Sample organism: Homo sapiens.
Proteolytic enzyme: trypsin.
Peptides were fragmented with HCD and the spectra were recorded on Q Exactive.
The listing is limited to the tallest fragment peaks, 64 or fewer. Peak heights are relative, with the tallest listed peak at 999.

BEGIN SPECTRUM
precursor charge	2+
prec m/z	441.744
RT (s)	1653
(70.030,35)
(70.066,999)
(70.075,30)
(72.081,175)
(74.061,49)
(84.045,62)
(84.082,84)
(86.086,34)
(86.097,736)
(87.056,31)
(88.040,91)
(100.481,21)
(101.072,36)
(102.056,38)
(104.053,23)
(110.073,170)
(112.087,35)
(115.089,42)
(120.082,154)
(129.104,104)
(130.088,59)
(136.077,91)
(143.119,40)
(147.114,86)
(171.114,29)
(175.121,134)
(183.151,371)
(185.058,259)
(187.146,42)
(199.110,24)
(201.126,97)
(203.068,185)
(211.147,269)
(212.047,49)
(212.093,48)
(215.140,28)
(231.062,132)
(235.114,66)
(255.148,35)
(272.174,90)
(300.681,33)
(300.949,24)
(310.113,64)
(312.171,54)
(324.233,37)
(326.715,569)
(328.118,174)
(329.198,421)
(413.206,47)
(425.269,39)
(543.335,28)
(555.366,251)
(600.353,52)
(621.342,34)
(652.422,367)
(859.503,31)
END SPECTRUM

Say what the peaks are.
m/z 70.066: imm P
m/z 86.097: imm L/I
m/z 88.040: a1
m/z 112.087: imm R-NH3
m/z 143.119: int. LG-CO
m/z 171.114: int. LG
m/z 175.121: y1
m/z 183.151: int. PL-CO
m/z 203.068: a2
m/z 211.147: int. PL
m/z 231.062: b2
m/z 255.148: y2-NH3
m/z 272.174: y2
m/z 312.171: y3-NH3
m/z 324.233: int. PLL
m/z 326.715: y6++
m/z 328.118: b3
m/z 329.198: y3
m/z 555.366: y5
m/z 652.422: y6

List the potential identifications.
DDPLLGPR, highly likely

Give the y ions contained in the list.
y1, y2, y3, y5 and y6.

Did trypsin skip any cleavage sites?
None were missed.

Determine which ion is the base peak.
The peak at m/z 70.066 is assigned to imm P, which represents the immonium ion of proline.

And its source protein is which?
Leucine--tRNA ligase, cytoplasmic (LARS1, Q9P2J5), residues 1119 to 1126.